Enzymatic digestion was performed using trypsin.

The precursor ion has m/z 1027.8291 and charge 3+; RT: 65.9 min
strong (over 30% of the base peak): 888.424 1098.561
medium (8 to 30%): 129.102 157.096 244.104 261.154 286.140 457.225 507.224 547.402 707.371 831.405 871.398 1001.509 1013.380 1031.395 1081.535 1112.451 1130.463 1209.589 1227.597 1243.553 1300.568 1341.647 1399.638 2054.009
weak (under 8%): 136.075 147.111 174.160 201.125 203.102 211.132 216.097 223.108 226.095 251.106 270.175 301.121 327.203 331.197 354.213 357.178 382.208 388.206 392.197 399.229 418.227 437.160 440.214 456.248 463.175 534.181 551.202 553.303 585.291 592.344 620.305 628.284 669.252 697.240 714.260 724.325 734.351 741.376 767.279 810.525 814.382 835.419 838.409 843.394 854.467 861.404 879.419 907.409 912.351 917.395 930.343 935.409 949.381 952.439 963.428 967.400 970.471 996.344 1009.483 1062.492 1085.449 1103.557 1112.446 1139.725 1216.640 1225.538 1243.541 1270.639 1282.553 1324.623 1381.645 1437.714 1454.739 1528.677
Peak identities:
y(1)	147.111
y(2)	261.154
y(3)	392.197
y(4)	507.224
y(5)	620.305
y(6)	734.351
y(7)	831.405
y(8)	888.424
y(9)	1001.509
y(10)	1098.561
y(11)	1227.597
y(12)	1341.647
y(13)	1454.739
b(2)	251.106
b(4)	437.160
b(5)	551.202
b(8)	930.343
b(9)	1031.395
b(10)	1130.463
b(11)	1243.553
b(12)	1300.568
b(13)	1399.638
b(14)	1528.677
y(1)-H2O	129.102
y(7)-NH3	814.382
y(8)-NH3	871.398
y(10)-NH3	1081.535
y(11)-H2O	1209.589
y(12)-NH3	1324.623
y(13)-NH3	1437.714
b(5)-NH3	534.181
b(6)-NH3	697.240
b(9)-H2O	1013.380
b(10)-H2O	1112.451
b(11)-H2O	1225.538
b(12)-H2O	1282.553
b(13)-H2O	1381.645
a(2)	223.108
internal GV	157.096
internal TV	201.125
internal GVE	286.140
internal VLN	327.203
internal LNE	357.178
internal LGPN	382.208
internal PNID	440.214
internal EVLN	456.248
internal PLGPNI	592.344
Y immonium	136.075
Best hit: YSGENYTDTVIGVEVLNEPLGPNIDMNK, 99%
Share of listed intensity explained: 69%
Bond coverage: 23 of 27